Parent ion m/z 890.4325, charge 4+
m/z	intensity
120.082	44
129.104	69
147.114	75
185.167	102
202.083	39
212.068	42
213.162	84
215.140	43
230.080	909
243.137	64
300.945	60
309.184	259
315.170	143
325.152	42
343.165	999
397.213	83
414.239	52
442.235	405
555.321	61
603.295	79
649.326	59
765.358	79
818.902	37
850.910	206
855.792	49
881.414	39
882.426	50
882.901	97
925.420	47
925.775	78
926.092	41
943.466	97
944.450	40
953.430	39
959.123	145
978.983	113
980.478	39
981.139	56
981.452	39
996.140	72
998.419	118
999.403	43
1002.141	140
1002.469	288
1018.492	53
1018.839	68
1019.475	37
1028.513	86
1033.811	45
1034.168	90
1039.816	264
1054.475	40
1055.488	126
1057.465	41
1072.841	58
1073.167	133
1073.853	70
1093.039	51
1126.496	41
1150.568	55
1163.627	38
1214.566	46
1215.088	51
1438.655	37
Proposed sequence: DNLVIETW(diox)QQDEVAGKPGAINHISM(ox)DTTNADK (0.35)
What each peak is:
120.082	44	none
129.104	69	y(1)-H2O
147.114	75	y(1)
185.167	102	LV-CO internal
202.083	39	a(2)
212.068	42	b(2)-H2O
213.162	84	LV internal
215.140	43	IE-CO internal
230.080	909	b(2)
243.137	64	IE internal
300.945	60	none
309.184	259	none
315.170	143	a(3)
325.152	42	b(3)-H2O
343.165	999	b(3)
397.213	83	none
414.239	52	a(4)
442.235	405	b(4)
555.321	61	b(5)
603.295	79	none
649.326	59	y(6)
765.358	79	y(14)-NH3++
818.902	37	y(16)-CH4SO++
850.910	206	y(16)++
855.792	49	none
881.414	39	none
882.426	50	none
882.901	97	none
925.420	47	y(25)+++
925.775	78	none
926.092	41	none
943.466	97	y(18)++
944.450	40	none
953.430	39	none
959.123	145	y(26)+++
978.983	113	y(19)++
980.478	39	none
981.139	56	none
981.452	39	none
996.140	72	none
998.419	118	y(9)
999.403	43	none
1002.141	140	y(27)+++
1002.469	288	y(27)+++ isotope
1018.492	53	none
1018.839	68	none
1019.475	37	none
1028.513	86	y(20)++
1033.811	45	none
1034.168	90	none
1039.816	264	y(28)+++
1054.475	40	none
1055.488	126	none
1057.465	41	none
1072.841	58	y(29)+++
1073.167	133	y(29)+++ isotope
1073.853	70	none
1093.039	51	y(21)++
1126.496	41	none
1150.568	55	y(22)++
1163.627	38	none
1214.566	46	y(23)++
1215.088	51	none
1438.655	37	none

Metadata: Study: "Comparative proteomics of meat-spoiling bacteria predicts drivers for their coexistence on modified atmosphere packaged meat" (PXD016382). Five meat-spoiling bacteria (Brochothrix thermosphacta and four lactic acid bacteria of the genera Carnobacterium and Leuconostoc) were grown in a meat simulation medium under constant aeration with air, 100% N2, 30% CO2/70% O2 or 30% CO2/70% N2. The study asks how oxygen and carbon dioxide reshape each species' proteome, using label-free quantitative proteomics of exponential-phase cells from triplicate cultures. Proteins were digested with trypsin. MS instrument: Q Exactive HF-X | fragmentation: HCD.